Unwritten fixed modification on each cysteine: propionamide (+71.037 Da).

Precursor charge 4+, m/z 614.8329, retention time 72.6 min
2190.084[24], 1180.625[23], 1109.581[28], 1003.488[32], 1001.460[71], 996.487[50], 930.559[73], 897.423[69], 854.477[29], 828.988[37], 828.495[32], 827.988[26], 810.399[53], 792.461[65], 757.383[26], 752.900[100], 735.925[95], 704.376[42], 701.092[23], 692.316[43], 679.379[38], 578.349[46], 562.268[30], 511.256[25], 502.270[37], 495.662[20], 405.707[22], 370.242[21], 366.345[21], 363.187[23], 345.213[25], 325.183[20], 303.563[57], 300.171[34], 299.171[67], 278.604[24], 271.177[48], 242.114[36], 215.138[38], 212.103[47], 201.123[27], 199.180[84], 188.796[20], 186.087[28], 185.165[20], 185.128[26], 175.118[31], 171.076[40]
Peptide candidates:
1) GGALVELTPNPGGLALVSPYHTHR, probability 90%
PTMs: none
Theoretical neutral mass: 2455.2972 Da
Precursor error: +2.2 ppm
Residues whose order the peaks leave open: G1-A3, V5-N10, G12-L14, P19-H23
Interpreted peaks:
- y1, 175.118
- b3, 186.087
- internal PGG, 212.103
- a4, 271.177
- b4, 299.171
- internal PGGL, 325.183
- y6++, 405.707
- y14+++, 502.270
- y13++, 704.376
- y14++, 752.900
- y6, 810.399
- y7, 897.423
- y8, 996.487
- y9, 1109.581
- y10, 1180.625

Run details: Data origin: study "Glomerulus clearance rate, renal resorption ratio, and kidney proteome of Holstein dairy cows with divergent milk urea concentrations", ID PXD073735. Sample species: Bos taurus. Sample details: strain: German Holstein; material: kidney cortex and medulla; medium: total mixed ration, 15% crude protein. The sample was digested using trypsin. Spectrometer: Q Exactive HF.